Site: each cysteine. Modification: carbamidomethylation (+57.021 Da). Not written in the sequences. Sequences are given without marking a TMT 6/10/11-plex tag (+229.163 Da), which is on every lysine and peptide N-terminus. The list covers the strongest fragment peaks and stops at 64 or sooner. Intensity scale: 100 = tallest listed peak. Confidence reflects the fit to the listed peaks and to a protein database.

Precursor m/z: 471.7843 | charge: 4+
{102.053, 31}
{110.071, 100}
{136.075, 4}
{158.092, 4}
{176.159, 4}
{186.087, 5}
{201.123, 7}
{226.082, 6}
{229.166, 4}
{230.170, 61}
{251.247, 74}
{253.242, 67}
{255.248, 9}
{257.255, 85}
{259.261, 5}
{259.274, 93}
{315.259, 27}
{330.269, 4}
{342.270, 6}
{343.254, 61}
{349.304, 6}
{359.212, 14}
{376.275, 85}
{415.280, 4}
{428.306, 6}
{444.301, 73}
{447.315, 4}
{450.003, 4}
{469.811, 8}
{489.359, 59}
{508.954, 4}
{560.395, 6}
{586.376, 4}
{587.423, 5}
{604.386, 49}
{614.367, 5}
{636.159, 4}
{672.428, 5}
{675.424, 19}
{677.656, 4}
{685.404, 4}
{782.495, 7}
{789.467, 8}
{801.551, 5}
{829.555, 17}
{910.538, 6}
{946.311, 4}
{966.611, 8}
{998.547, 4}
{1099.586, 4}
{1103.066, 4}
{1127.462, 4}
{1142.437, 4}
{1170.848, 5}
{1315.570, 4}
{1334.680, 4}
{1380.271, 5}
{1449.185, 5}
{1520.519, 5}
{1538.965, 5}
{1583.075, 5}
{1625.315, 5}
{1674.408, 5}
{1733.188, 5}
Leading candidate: KLEHENADLK
Confidence: 0.99
Calculated monoisotopic mass: 1883.1085 Da; Precursor error: -0.2 ppm; Matched intensity: 39%; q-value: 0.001; Protein's organism: Mytilus galloprovincialis
Peak labels: 102.053 [immonium E], 110.071 [immonium H], 230.170 [whole tag], 376.275 [y1], 415.280 [b3++], 489.359 [y2], 586.376 [y3-H2O], 587.423 [b1], 604.386 [y3], 675.424 [y4], 789.467 [y5], 801.551 [a3], 829.555 [b3], 966.611 [b4]

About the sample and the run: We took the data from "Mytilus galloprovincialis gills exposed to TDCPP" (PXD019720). The sample was sourced from Mytilus galloprovincialis. Gill proteins extracted in urea/thiourea/CHAPS, pooled (4 gills), acetone-precipitated, reduced, alkylated, trypsin-digested, TMT6plex-labelled, high-pH reversed-phase fractionated (8 fractions); nanoLC-MS/MS on an LTQ Orbitrap Elite. The sample: run type: fraction series; material: gills; mixed conditions: control, solvent control (acetone) and TDCPP 10 µg/L at 7 and 28 days; extract: high pH reversed-phase peptide fraction; fraction: fraction 4. Proteins were proteolysed with trypsin. The data come from LTQ Orbitrap Elite.